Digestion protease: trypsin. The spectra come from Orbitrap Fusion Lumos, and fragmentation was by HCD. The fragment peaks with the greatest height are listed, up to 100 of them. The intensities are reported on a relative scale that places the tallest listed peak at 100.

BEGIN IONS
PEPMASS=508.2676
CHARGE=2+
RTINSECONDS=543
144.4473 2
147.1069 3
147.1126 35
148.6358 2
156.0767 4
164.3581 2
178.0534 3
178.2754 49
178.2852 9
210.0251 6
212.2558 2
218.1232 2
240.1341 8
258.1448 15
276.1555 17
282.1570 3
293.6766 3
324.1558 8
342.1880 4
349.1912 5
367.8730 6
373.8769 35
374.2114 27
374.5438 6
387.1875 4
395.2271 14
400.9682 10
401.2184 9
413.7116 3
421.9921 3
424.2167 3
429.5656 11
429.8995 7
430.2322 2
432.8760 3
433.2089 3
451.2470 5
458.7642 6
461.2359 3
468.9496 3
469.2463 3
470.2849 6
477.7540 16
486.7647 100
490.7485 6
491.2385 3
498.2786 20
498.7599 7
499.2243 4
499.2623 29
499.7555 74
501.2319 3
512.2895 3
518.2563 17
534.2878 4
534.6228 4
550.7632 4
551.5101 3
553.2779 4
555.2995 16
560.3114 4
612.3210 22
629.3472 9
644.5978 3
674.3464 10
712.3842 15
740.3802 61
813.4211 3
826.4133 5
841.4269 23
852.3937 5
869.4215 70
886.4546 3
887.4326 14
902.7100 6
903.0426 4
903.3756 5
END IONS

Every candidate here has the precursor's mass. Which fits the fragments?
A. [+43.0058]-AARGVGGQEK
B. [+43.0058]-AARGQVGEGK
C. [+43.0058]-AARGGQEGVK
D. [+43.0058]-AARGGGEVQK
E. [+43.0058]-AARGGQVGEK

Answer: A, [+43.0058]-AARGVGGQEK.

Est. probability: 0.85
Ion assignments: 147.1126 = y1+ | 258.1448 = y2-H2O+ | 276.1555 = y2+ | 342.1880 = b3+ | 387.1875 = y3-NH3+ | 451.2470 = y9++ | 461.2359 = y4+ | 470.2849 = a5+ | 498.2786 = b5+ | 499.2623 = p-H2O++ | 499.7555 = p-NH3++ | 501.2319 = y5-NH3+ | 518.2563 = y5+ | 555.2995 = b6+ | 612.3210 = b7+ | 674.3464 = y7+ | 712.3842 = a8+ | 740.3802 = b8+ | 813.4211 = y8-NH3+ | 841.4269 = a9+ | 852.3937 = b9-NH3+ | 869.4215 = b9+